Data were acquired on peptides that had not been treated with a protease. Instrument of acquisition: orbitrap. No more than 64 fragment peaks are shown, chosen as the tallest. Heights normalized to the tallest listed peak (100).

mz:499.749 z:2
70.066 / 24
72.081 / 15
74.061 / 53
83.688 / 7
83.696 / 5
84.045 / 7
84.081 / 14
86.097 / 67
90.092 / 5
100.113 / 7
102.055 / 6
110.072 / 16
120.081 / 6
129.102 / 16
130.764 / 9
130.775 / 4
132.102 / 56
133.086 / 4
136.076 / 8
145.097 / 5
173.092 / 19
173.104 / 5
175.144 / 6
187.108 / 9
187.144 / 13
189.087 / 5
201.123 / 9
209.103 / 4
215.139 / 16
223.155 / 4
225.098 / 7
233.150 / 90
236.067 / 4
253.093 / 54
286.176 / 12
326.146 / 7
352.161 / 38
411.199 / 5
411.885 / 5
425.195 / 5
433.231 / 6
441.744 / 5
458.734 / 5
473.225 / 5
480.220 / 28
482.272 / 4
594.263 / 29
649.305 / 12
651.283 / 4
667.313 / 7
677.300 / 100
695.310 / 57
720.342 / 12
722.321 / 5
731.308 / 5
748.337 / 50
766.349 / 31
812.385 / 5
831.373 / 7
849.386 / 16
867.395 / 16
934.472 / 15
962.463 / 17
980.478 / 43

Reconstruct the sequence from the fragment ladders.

For precursor m/z 499.749 and charge 2+: neutral mass 997.483 Da.

Series: b; read from: N-terminus; start: a proton (1.007):
b2 253.093: +252.086 = maybe D + H; order not shown
b3 352.161: +99.068 = V
b4 480.220: +128.059 = Q
b5 594.263: +114.043 = N
b6 695.310: +101.047 = T
b7 766.349: +71.039 = A
b8 867.395: +101.046 = T
From the end of the b ladder to the whole peptide (MH+, less water): 113.09 = L/I

From these steps alone: (252.086 Da)VQNTATL. I and L are not distinguished.

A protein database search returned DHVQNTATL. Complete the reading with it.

252.086 = DH (calculated 252.086)
Its calculated mass is 997.483 Da, and the precursor gives 997.483.

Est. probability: 0.99
Peak assignments:
- y1, 132.102
- y2, 233.150
- b2, 253.093
- b3, 352.161
- b4, 480.220
- b5, 594.263
- b6, 695.310
- b7, 766.349
- b8, 867.395
- y2-H2O, 215.139
- y3-H2O, 286.176
- y8-H2O^2, 433.231
- b6-H2O, 677.300
- b7-H2O, 748.337
- b8-H2O, 849.386
- b8-H2O^2, 425.195
- a2, 225.098
- a6, 667.313
- TA-CO internal, 145.097
- TA internal, 173.092
- V immonium, 72.081
- T immonium, 74.061
- Q-NH3 immonium, 84.045
- L/I immonium, 86.097
- H immonium, 110.072